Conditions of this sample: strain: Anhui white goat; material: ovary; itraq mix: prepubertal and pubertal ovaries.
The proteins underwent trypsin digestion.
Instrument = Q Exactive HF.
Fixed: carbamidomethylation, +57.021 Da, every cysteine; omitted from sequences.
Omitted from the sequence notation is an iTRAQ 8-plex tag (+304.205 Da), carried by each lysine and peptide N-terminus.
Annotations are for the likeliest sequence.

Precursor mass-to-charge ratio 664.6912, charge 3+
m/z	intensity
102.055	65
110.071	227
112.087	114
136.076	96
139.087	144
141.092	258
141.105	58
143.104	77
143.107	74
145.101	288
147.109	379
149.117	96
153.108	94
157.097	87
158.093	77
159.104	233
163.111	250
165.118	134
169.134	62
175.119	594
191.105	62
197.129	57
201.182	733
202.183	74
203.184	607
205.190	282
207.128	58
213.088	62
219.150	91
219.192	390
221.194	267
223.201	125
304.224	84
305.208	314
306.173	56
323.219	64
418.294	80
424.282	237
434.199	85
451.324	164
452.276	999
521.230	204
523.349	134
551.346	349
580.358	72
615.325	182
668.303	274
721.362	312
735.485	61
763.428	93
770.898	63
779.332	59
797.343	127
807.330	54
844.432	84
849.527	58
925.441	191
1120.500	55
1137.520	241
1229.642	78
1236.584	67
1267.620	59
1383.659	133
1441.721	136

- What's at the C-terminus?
  Arginine, R.

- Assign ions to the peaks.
  175.119 -> y1; 434.199 -> y4; 521.230 -> y5; 668.303 -> y6; 797.343 -> y7; 1229.642 -> y8; 615.325 -> y8^2+; 1441.721 -> y10; 721.362 -> y10^2+; 770.898 -> y11^2+; 452.276 -> b1; 551.346 -> b2; 763.428 -> b4; 158.093 -> y1-NH3; 779.332 -> y7-H2O; 424.282 -> a1; 523.349 -> a2; 102.055 -> imm E; 112.087 -> imm R-NH3

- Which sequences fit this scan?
  #1 FVPDKEFSGSDR | near certain